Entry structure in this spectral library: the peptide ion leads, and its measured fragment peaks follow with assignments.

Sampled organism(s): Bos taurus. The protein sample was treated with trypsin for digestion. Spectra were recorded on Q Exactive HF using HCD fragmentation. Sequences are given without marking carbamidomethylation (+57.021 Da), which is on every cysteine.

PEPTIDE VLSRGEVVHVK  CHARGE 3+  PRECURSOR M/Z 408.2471
147.113 66 y1+
155.081 9
156.076 9
157.133 20
158.093 13
159.092 19
170.060 18
171.113 10
171.149 8
172.073 12
173.128 10
175.120 62
183.113 26
185.091 10
185.165 95 a2+
197.128 28
201.124 23
213.160 14 b2+
215.139 14
217.047 34
217.073 16
226.155 8
227.082 12
237.133 23
244.165 9
246.182 45 y2+
249.158 8
258.108 17
263.086 10
272.172 100
280.110 12
303.177 17
304.127 19
312.177 11
383.202 21
425.265 9
439.746 29
440.239 11
446.272 15
480.293 10
489.277 9 b9++
496.298 18
505.792 53 y9++
528.176 12
543.290 9
562.334 70 y10++
568.295 8
574.329 14
588.342 12
600.341 46
624.359 39
628.344 42
630.289 21
642.353 15 b6+
651.308 9
660.347 9
695.396 10
703.373 12
717.366 19
741.425 40 b7+
752.416 14
765.402 25
866.450 14
878.477 17
ID confidence: almost certain